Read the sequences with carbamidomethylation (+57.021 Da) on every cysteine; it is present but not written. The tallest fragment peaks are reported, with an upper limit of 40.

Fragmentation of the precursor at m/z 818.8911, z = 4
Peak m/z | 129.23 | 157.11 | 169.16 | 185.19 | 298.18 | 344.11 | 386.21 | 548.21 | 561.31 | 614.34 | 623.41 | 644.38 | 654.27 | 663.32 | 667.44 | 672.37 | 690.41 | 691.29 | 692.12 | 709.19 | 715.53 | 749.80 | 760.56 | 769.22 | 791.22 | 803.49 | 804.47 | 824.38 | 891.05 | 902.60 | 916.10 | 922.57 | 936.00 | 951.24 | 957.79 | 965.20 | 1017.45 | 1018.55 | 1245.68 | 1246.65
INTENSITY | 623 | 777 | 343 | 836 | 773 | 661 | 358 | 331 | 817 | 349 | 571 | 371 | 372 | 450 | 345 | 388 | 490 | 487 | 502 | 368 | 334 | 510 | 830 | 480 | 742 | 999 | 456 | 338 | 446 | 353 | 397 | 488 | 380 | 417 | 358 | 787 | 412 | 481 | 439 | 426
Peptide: ALLLHDENREDS(ph)PDKDVPMDVLESAQQK
Confidence: 99%
Mods: phosphorylation on S12 | Formula: C134H219N38O53PS | Precursor error: +8.7 ppm | Cleavages seen: 12 of 27 | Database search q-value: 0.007 | Organism: Saccharomyces cerevisiae | Neutral mass: 3271.535 Da | Residues whose order the peaks leave open: A1-L2, L4-D6, E7-D16, S24-A25, Q26-K28
What each peak is: a2 157.11, b2 185.19, b3 298.18, y5 561.31, b6 663.32, y6 690.41, b18 3+ 709.19, y7 803.49, y7 isotope 804.47, b21 3+ 824.38, y8 902.60, b16-H3PO4 2+ 916.10, b25 3+ 957.79, b16 2+ 965.20, y9 1017.45, y11 1245.68, y11 isotope 1246.65

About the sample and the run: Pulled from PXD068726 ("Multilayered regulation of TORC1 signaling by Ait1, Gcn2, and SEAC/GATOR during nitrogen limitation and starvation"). Source organism: Saccharomyces cerevisiae. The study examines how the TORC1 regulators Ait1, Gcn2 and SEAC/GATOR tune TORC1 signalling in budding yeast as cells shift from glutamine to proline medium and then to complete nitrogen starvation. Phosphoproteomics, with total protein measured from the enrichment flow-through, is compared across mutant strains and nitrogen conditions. Digestion was done with trypsin. The instrument in this experiment was Orbitrap Fusion Lumos. Fragment tolerance: 0.5 m/z.